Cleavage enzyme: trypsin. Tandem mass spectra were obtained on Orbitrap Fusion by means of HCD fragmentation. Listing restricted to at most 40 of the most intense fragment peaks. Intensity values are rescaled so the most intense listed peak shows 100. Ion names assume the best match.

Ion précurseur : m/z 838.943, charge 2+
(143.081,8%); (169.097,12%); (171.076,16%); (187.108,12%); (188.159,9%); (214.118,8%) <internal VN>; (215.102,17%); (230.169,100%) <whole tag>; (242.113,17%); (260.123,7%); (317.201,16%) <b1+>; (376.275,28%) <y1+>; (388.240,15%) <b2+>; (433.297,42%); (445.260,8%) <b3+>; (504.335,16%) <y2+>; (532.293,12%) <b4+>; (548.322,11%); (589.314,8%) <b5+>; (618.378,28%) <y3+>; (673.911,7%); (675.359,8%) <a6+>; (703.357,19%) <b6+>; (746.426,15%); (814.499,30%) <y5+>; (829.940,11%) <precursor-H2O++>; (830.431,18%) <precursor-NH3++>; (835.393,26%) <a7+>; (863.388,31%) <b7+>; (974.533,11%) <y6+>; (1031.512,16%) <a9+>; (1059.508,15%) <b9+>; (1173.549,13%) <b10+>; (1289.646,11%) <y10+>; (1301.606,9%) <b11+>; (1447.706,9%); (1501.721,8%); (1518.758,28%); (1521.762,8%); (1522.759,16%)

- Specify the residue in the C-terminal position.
  It is lysine (K).

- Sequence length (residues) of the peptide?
  Residue count: 12.

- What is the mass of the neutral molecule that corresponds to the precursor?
  Take the m/z, subtract 1.00728, multiply what remains by 2, and you get 1675.871 Da.

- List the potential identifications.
  (+229.16)-SAGSGNC(+57.02)PVNQK(+229.16)
Certainty: 99%

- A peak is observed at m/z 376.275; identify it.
  For m/z 376.275, the assignment is y1+: the last residue (K), charge 1+.